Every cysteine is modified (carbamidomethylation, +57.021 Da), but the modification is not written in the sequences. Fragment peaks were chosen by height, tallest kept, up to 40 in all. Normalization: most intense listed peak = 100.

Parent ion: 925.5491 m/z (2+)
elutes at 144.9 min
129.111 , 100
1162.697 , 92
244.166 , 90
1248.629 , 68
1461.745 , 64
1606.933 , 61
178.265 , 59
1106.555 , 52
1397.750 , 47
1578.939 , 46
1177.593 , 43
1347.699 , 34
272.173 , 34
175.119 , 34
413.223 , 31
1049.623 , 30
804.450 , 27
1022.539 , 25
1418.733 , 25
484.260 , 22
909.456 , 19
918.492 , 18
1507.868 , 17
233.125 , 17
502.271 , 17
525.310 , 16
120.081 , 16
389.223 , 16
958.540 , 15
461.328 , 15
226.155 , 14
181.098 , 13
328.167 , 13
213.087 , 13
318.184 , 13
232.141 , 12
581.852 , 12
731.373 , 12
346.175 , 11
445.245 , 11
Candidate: NLLIRPEAAALPTFVPK
Confidence in the match: 0.90
Error: +0.6 ppm | Explained intensity: 31% | Bond coverage: 4 of 16 | From protein: Phosphoenolpyruvate carboxykinase (ATP) (pckA, Q2KE66) | Taxon: Rhizobium etli | Neutral mass: 1849.084 Da
Annotation:
120.08	Imm-F
226.16	y(2)-18
244.17	y(2)
328.17	PTF-18 internal
346.18	PTF internal
445.25	PTFV internal
525.31	b(10)^2
581.85	b(11)^2
1162.70	b(11)
1507.87	b(14)
1578.94	a(15)
1606.93	b(15)

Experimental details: Organism(s): Rhizobium etli CFN 42. The sample: strain: CFN42; material: free-living cells; setting: free-living culture; time: 6 h growth; medium: minimal medium with ammonium chloride and succinate. The protease used was trypsin. Acquisition: HCD on LTQ.